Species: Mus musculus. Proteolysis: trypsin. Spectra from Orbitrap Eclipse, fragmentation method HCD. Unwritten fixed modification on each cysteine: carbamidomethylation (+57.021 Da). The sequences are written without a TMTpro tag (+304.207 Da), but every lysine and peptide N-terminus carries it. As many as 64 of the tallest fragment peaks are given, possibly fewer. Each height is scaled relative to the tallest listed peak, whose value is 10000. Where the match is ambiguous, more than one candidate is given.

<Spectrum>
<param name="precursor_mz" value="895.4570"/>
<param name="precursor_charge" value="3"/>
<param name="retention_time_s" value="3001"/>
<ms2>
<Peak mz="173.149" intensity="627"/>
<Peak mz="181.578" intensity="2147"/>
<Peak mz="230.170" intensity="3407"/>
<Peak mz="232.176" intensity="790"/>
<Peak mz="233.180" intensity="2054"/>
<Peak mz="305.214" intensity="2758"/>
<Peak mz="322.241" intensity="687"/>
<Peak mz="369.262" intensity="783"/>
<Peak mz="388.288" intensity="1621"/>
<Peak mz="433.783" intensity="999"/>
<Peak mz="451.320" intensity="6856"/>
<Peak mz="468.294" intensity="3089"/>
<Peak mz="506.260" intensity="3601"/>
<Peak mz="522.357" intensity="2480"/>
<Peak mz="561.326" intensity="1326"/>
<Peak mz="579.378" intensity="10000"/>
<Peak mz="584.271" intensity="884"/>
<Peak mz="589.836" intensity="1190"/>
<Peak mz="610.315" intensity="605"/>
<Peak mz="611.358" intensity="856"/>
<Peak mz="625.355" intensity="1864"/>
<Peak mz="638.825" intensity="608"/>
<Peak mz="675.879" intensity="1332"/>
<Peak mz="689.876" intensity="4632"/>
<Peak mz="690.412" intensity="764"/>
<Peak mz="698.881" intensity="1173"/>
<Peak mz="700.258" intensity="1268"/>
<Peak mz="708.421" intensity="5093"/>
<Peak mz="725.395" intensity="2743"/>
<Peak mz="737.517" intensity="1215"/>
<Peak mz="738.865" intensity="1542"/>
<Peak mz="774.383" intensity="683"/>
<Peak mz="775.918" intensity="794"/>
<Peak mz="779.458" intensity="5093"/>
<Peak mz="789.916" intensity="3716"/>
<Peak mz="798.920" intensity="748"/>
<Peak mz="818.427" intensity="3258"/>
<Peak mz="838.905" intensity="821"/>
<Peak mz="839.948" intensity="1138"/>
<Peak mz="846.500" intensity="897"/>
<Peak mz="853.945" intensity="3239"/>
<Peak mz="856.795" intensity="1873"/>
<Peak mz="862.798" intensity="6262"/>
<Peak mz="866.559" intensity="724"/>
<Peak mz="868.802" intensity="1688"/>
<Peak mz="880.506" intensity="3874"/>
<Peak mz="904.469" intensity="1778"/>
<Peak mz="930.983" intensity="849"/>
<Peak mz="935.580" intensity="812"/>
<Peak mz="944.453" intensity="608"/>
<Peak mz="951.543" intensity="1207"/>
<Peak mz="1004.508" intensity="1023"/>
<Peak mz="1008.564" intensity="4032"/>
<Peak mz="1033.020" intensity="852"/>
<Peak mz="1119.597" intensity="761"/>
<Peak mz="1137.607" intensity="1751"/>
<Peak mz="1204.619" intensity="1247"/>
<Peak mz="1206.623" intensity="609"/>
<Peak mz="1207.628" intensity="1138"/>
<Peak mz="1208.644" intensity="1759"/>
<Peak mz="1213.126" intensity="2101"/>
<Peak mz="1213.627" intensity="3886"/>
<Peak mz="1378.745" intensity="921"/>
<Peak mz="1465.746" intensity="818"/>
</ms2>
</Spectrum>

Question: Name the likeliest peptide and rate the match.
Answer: KES(ph)GEGAEAEGATAEGAK
How sure: almost certain

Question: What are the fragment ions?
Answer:
- 305.214: cleaved tag
- 369.262: b1++
- 433.783: b2++
- 451.320: y1
- 468.294: b3-H3PO4++
- 522.357: y2
- 561.326: b5-H3PO4++
- 579.378: y3
- 589.836: b6-H3PO4++
- 610.315: b5++
- 625.355: b7-H3PO4++
- 638.825: b6++
- 689.876: b8-H3PO4++
- 690.412: y4-H2O
- 708.421: y4
- 725.395: b9-H3PO4++
- 737.517: b1
- 738.865: b8++
- 774.383: b9++
- 779.458: y5
- 789.916: b10-H3PO4++
- 818.427: b11-H3PO4++
- 838.905: b10++
- 853.945: b12-H3PO4++
- 862.798: precursor-H3PO4+++
- 866.559: b2
- 880.506: y6
- 904.469: b13-H3PO4++
- 935.580: b3-H3PO4
- 944.453: b13-H2O++
- 951.543: y7
- 1004.508: b15-H3PO4++
- 1008.564: y8
- 1033.020: b16-H3PO4++
- 1119.597: y9-H2O
- 1137.607: y9
- 1208.644: y10
- 1378.745: b8-H3PO4
- 1465.746: y13

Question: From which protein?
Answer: Myristoylated alanine-rich C-kinase substrate (Marcks, P26645), residues 169 to 186.

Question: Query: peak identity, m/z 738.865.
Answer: mz=738.865; ion=b8++; description=the first 8 residues (KESGEGAE), charge 2+

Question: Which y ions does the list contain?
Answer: y1, y2, y3, y4, y5, y6, y7, y8, y9, y10 and y13.

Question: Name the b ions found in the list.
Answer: b1, b2, b5, b6, b8, b9 and b10.